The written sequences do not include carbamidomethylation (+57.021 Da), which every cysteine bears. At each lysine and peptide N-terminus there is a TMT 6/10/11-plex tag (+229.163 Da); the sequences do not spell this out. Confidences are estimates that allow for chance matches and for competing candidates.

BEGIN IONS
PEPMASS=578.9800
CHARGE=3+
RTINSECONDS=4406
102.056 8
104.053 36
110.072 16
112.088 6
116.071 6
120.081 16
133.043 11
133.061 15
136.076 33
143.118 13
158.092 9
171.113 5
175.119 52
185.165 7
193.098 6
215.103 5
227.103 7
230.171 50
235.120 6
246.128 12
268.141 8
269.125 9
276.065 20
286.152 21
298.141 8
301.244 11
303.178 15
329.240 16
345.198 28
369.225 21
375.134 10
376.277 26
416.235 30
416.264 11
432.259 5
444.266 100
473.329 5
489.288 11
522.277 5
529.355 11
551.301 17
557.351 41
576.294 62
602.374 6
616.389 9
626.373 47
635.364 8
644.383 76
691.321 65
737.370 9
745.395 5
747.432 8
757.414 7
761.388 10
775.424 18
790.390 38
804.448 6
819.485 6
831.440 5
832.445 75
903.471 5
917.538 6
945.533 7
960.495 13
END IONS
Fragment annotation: b2 (444.266) | b4 (644.383) | b6 (832.445) | y5 (691.321) | y4 (576.294) | y1 (175.119) | intact tag (230.171) | b4-H2O (626.373) | b3 (557.351) | y6 (790.390) | imm. M (104.053) | y2-NH3 (286.152) | internal DC (276.065) | b5 (775.424) | b1 (329.240) | y2 (303.178) | y8 (960.495) | internal GL-CO (143.118) | imm. C(cam) (133.043) | y3 (416.264) | a3 (529.355) | a1 (301.244) | internal VDC (375.134) | a4 (616.389) | y1-NH3 (158.092) | a5 (747.432) | b7 (945.533) | b5-H2O (757.414) | a7 (917.538) | imm. R-NH3 (112.088) | a6 (804.448) | y7 (903.471) | internal VD (215.103) | internal GL (171.113)
Match: VDISMGLVDCIQR [90%]
Mods: only the fixed ones; Formula: C70[13C]4H128N19[15N]O23S2; Calculated monoisotopic mass: 1733.9007 Da; Precursor mass error: +10.0 ppm; Matched intensity: 71%; Source protein: Carnitine O-palmitoyltransferase 1, muscle isoform (Cpt1b, Q924X2); Species: Mus musculus; Order not shown by the fragments: none

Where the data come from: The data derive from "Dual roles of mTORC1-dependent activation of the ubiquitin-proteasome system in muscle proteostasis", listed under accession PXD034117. The biological source of the sample is Mus musculus. Recorded for this sample: material: skeletal muscle. Cleaved with trypsin. Run on Q Exactive HF.